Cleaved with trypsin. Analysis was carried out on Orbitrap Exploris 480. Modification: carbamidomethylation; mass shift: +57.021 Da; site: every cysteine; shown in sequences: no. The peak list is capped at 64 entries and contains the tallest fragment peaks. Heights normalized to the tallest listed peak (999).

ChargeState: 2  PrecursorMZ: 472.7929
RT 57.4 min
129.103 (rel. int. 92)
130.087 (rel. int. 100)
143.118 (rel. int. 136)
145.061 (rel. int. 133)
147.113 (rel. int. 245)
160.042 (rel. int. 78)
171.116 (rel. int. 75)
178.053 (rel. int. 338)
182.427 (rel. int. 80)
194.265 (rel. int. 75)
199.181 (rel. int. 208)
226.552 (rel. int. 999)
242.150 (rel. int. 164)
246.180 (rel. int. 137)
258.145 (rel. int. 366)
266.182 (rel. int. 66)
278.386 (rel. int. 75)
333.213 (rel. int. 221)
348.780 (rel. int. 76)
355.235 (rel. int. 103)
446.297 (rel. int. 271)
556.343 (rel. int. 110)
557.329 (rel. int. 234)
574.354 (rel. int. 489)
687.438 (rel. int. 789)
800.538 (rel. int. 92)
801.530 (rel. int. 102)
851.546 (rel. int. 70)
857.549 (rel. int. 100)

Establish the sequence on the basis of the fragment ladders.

Precursor neutral mass is 943.571 Da (m/z 472.7929, charge state 2+).

y ladder, read from the C-terminal end, beginning with water plus a proton (19.018):
y1 147.113: +128.095 = K
y2 246.180: +99.067 = V
y3 333.213: +87.033 = S
y4 446.297: +113.084 = L/I
y5 574.354: +128.057 = Q
y6 687.438: +113.084 = L/I
y8 857.549: +170.111 = a gap (could be A + V, or G + L/I, in either order)
From the last y ion up to MH+: 87.03 = S

From the N-terminus, the b series, with one proton (1.007) as its origin:
b2 145.061: +144.054 = a gap (could be G + S, in either order)
b3 258.145: +113.084 = L/I

Across the two ladders, b 145.061 to the complement of y 857.549: 57.02 = G

Peptide matched to the spectrum: SGLLQLSVK, computed mass 943.570 Da. The ladders do not distinguish L from I.

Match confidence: almost certain
Annotated peaks: [(147.113, "y1"), (246.180, "y2"), (333.213, "y3"), (446.297, "y4"), (574.354, "y5"), (687.438, "y6"), (857.549, "y8"), (145.061, "b2"), (258.145, "b3"), (129.103, "y1-H2O"), (130.087, "y1-NH3"), (556.343, "y5-H2O"), (557.329, "y5-NH3"), (242.150, "internal-LQ"), (355.235, "internal-LLQ")]